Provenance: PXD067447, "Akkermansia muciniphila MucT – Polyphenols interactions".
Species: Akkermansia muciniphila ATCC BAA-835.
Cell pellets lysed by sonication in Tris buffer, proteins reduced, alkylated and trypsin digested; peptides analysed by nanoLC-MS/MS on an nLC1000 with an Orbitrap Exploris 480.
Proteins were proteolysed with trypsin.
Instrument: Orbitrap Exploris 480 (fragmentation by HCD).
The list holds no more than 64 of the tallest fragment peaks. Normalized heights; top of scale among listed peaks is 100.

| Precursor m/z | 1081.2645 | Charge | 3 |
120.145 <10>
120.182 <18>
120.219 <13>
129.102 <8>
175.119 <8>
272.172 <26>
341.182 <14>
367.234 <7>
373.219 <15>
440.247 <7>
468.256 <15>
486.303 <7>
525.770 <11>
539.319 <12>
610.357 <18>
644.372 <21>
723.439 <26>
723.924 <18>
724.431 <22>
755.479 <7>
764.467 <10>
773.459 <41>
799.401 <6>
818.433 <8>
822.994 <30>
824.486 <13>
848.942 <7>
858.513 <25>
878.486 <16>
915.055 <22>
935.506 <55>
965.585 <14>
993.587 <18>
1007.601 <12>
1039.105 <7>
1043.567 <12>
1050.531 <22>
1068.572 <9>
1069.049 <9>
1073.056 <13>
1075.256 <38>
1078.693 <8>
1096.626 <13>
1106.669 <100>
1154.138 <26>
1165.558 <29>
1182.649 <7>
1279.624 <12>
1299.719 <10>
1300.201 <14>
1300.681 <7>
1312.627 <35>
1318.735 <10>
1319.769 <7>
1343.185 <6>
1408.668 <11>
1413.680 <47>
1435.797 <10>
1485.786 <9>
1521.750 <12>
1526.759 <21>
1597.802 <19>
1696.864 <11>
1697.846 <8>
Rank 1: IPGVTVNRVAVPDKVVALTFDDGPHGTLTPR (confident, 99%)
Molecular formula: C145H237N41O43
Error: +3.0 ppm
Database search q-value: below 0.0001
Organism: Akkermansia muciniphila
Residues the ladder does not order: P2-V4, T5-A10, P12-K14, P24-H25, G26-T27
Peak labels: y1 = 175.119, y2 = 272.172, internal PDK = 341.182, b4 = 367.234, y3 = 373.219, internal VPDK = 440.247, y9²⁺ = 468.256, y4 = 486.303, y10²⁺ = 525.770, internal PDKVV = 539.319, internal PDKVVA = 610.357, y6 = 644.372, b14²⁺ = 723.924, b14²⁺ 13C = 724.431, b15²⁺ = 773.459, y15²⁺ = 799.401, b16²⁺ = 822.994, y16²⁺ = 848.942, b17²⁺ = 858.513, y8 = 878.486, b18²⁺ = 915.055, y9 = 935.506, b19²⁺ = 965.585, b10 = 1007.601, b20²⁺ = 1039.105, y30³⁺ = 1043.567, y10 = 1050.531, p-H2O³⁺ = 1075.256, b21²⁺ = 1096.626, b11 = 1106.669, b22²⁺ = 1154.138, y11 = 1165.558, b23²⁺ = 1182.649, y12 = 1312.627, y13 = 1413.680, y14 = 1526.759, y15 = 1597.802, y16 = 1696.864